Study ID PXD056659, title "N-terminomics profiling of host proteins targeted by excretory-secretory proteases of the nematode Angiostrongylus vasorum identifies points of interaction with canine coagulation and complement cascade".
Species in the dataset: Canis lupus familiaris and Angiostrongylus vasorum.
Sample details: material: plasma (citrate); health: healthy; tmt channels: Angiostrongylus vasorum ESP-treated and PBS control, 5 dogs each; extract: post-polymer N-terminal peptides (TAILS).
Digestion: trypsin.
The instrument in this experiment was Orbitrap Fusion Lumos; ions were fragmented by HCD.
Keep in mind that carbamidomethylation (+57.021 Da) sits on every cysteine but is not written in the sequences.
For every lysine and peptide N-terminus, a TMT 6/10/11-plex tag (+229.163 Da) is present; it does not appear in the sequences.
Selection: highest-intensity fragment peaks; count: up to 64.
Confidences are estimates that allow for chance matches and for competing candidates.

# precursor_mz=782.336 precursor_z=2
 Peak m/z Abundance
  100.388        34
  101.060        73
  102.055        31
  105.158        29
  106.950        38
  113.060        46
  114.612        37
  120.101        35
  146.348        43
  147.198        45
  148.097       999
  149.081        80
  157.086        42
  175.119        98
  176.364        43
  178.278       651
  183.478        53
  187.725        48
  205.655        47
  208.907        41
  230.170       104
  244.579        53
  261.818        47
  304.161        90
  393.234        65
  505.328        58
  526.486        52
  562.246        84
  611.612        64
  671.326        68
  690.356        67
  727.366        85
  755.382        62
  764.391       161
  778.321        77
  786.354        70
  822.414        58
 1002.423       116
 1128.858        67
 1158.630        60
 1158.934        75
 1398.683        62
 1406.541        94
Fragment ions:
y1 175.119
y2 304.161
y4 562.246
y6 778.321
b1 393.234
b3 671.326
b4 786.354
b6 1002.423
immonium E 102.055
tag ion 230.170
Top candidate: YYDDTDEEER, confident, 99%
Modified residues: only the fixed ones; Theoretical neutral mass: 1562.6576 Da; Bonds covered: 6 of 9; Cleavage: one end was not made by the enzyme; Residues whose order the peaks leave open: Y2-D3, T5-D6